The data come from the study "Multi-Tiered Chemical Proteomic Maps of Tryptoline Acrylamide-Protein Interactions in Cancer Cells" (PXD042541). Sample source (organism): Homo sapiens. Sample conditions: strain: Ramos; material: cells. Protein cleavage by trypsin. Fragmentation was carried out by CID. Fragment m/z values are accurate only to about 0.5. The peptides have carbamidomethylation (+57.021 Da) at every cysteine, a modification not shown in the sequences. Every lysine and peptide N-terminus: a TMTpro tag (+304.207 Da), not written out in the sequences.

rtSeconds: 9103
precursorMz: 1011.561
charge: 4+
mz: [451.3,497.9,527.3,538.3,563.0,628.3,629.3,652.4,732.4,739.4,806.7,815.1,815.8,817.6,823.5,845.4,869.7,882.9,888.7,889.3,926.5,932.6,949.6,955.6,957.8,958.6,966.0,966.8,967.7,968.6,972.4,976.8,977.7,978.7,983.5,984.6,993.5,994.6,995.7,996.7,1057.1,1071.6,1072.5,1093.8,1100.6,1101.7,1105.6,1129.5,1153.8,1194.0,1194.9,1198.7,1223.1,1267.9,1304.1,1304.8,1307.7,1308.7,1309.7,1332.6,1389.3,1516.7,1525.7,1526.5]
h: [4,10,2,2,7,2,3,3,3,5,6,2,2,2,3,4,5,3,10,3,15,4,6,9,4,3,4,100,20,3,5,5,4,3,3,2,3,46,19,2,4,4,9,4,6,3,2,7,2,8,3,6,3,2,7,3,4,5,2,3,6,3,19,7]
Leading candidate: NPLLDLTALEDKPLDEGYGISSVPSASNSK (near certain)
Molecular formula: C160[13C]21H295N37[15N]6O59; Theoretical neutral mass: 4042.1932 Da; Intensity explained: 48%; Bonds covered: 9 of 29; Protein's organism: Homo sapiens; Order not shown by the fragments: N1-L3, L4-K12, P13-E16, G17-S22, P24-A26
Explained peaks: y_1 +K 451.3, y_2 +S 538.3, y_3 +N 652.4, y_4 +S 739.4, y_7 +PSA 994.6, y_7^2 497.9, y_8 +V 1093.8, b_3 +NPL 629.3, b_12^2 966.8, b_16^2 1194.0, b_23^2 1525.7, y_7 M+1 995.7